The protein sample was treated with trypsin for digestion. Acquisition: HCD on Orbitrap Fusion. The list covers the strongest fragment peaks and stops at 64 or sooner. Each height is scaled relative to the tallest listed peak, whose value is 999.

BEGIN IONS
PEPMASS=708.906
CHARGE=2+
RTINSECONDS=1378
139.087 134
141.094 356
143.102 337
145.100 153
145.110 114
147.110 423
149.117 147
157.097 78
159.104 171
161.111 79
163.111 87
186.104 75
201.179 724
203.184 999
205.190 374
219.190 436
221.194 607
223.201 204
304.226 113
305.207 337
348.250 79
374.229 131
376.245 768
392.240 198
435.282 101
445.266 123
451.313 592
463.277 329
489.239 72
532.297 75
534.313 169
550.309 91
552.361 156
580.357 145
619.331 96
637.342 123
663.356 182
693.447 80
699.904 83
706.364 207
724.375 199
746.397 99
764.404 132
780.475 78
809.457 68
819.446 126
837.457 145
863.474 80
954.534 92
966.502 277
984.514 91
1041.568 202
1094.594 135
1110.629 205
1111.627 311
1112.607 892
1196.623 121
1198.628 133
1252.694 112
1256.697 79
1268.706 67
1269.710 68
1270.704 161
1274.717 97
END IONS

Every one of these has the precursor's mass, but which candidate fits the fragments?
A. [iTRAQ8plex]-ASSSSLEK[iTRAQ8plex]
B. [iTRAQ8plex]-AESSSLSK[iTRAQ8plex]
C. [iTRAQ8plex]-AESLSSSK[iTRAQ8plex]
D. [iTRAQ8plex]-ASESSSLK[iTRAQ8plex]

A, peptide [iTRAQ8plex]-ASSSSLEK[iTRAQ8plex].

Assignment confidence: very high
Explained peaks: 376.245: b1 | 451.313: y1 | 463.277: b2 | 966.502: b7 | 706.364: b5-H2O | 1041.568: y7 | 724.375: b5 | 580.357: y2 | 837.457: b6 | 819.446: b6-H2O | 637.342: b4 | 445.266: b2-H2O | 435.282: a2 | 619.331: b4-H2O | 954.534: y6 | 550.309: b3 | 699.904: precursor-H2O(2+) | 693.447: y3 | 348.250: a1 | 780.475: y4 | 532.297: b3-H2O | 809.457: a6